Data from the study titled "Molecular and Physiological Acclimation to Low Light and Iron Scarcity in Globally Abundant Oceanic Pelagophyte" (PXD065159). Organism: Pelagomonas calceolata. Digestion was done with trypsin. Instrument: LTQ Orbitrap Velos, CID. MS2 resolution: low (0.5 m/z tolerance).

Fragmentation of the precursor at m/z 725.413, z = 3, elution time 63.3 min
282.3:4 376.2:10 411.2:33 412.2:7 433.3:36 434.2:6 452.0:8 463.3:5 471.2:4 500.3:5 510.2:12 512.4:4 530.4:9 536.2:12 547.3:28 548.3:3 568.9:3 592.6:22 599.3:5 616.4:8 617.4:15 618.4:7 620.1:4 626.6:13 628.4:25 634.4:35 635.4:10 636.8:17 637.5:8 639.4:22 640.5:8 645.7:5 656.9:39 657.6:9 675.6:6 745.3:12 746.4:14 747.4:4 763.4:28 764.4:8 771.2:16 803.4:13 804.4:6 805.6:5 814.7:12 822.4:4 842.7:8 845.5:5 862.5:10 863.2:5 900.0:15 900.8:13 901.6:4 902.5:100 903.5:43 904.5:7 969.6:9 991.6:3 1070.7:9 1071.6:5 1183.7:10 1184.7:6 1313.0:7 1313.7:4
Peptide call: (+229.16)-LQFGQVPALEVESNGK(+229.16)
How sure: very high, 99%
Monoisotopic mass: 2173.2149 Da
Explained intensity: 68%
Bond coverage: 11 of 15
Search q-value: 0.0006
From protein: Glutathione transferase (PECAL_5P10930, A0A8J2SZF7)
Precursor neutral mass: 2173.217 Da
Identified fragments:
- b6, 902.5
- b6 isotope, 903.5
- b10++, 656.9
- y2, 433.3
- y4, 634.4
- y3, 547.3
- y5, 763.4
- b9++, 592.6
- y10++, 636.8
- b12++, 771.2
- y4-NH3, 617.4
- b15++, 900.0
- y5-NH3, 746.4
- b5, 803.4
- b13++, 814.7
- b8++, 536.2
- y4 isotope, 635.4
- b9, 1183.7
- y1, 376.2
- y6, 862.5
- b8, 1070.7
- y3-NH3, 530.4
- b6++, 452.0
- y4-H2O, 616.4
- y5 isotope, 764.4
- y2 isotope, 434.2
- b5 isotope, 804.4
- b9 isotope, 1184.7
- y6-NH3, 845.5
- b8 isotope, 1071.6
- y5-NH3 isotope, 747.4
- b2, 471.2
- y3 isotope, 548.3
- y7, 991.6